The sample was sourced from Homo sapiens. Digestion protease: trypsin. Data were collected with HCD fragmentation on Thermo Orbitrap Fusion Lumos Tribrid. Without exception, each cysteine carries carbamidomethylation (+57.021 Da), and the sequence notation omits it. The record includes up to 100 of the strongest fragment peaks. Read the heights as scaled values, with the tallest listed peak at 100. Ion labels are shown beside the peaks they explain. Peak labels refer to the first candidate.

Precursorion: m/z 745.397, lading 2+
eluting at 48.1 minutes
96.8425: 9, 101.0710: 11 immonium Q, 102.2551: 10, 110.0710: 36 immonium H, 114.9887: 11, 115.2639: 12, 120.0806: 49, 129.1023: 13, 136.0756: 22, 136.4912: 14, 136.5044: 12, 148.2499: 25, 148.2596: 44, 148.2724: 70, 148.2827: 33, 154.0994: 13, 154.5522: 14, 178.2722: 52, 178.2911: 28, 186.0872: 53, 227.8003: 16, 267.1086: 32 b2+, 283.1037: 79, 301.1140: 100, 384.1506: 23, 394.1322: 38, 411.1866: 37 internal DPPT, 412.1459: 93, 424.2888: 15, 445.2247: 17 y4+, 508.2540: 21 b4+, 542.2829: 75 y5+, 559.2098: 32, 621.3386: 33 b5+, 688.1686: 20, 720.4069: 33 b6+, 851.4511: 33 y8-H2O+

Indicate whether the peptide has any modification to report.
No, none.

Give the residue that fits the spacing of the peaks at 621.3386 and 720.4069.
A difference of 99.0683 is observed; it matches valine (V), residue mass 99.0684.

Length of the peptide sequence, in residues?
13 residues.

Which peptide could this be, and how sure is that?
HEQILVLDPPTDL (99%)

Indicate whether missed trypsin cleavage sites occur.
Missed cleavages: none.

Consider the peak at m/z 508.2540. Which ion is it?
It is b4+ at m/z 508.2540: the first 4 residues (HEQI), charge 1+.

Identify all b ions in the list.
b2, b4, b5 and b6.

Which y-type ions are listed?
y4 and y5.